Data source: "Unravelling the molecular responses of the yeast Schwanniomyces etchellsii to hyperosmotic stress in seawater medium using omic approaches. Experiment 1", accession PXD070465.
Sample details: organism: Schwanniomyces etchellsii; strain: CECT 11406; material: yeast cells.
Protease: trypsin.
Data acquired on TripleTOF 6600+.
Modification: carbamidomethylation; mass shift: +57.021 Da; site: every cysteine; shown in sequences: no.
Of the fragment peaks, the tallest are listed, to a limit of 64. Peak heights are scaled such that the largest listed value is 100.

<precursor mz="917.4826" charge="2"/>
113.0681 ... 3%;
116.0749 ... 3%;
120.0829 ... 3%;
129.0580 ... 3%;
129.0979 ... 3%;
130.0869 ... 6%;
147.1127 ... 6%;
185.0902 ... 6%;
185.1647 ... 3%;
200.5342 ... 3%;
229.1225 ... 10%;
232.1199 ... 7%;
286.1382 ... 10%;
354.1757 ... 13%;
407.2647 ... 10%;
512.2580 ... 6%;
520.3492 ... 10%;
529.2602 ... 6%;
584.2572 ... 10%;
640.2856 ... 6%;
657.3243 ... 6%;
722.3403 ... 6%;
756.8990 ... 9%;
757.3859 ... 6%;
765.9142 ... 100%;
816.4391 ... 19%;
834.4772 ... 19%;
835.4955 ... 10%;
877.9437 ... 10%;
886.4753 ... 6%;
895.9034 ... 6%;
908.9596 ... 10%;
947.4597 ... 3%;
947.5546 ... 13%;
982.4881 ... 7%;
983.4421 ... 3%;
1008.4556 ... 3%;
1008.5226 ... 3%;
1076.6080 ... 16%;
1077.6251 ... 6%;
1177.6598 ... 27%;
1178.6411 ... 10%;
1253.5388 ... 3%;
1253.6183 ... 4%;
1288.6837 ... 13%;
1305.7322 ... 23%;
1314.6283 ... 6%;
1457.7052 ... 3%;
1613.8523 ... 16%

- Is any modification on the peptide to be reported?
  Modifications to report: none.

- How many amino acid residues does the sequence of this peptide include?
  Length: 16 residues.

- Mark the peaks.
  147.1127 -> y1 +K, 407.2647 -> y3 +FL, 520.3492 -> y4 +I, 834.4772 -> y7 +AQD, 947.5546 -> y8 +I, 1076.6080 -> y9 +E, 1177.6598 -> y10 +T, 765.9142 -> y13 2+ +PQQ, 816.4391 -> y14 2+ +T, 529.2602 -> b5, 657.3243 -> b6 +Q, 1314.6283 -> b12, 130.0869 -> y1-NH3, 1288.6837 -> y11-NH3, 756.8990 -> y13-H2O 2+, 757.3859 -> y13-NH3 2+, 1613.8523 -> y14-H2O, 185.0902 -> b2-H2O, 286.1382 -> b3-H2O, 640.2856 -> b6-NH3, 982.4881 -> b9-H2O, 908.9596 -> parent-NH3 2+, 354.1757 -> internal PQQ, 120.0829 -> imm F

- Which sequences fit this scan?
  TTTPQQTEIAQDIFLK
Probability: 99%
Competing matches: none

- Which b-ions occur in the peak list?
  b5, b6 and b12.

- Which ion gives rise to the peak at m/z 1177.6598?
  Ion y10 is the peak at m/z 1177.6598: the last 10 residues (TEIAQDIFLK), charge 1+.

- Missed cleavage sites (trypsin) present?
  Missed cleavages: none.